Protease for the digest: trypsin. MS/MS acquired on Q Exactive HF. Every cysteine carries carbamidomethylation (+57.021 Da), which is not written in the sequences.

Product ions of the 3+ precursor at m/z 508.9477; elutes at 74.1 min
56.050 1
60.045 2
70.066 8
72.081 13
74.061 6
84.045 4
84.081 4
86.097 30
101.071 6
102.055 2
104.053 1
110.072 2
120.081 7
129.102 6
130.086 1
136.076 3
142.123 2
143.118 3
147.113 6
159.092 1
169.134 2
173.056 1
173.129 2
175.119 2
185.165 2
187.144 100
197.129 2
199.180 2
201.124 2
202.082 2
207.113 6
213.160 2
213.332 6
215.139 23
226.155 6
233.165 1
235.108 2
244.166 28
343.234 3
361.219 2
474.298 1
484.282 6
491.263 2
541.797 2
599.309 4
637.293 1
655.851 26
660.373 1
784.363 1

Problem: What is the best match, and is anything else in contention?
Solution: TILDDERLPEVPK, probability 99%

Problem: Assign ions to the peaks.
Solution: a(2) at 187.144, immonium L/I at 86.097, y(2) at 244.166, y(11)++ at 655.851, b(2) at 215.139, immonium V at 72.081, immonium P at 70.066, y(1)++ at 74.061, y(1)-H2O at 129.102, y(1) at 147.113, y(2)-H2O at 226.155, y(8)++ at 484.282, immonium K-NH3 at 84.081, y(10)++ at 599.309, immonium E-H2O at 84.045, y(3) at 343.234, b(2)-H2O at 197.129, y(9)++ at 541.797, immonium E at 102.055, y(1)-NH3 at 130.086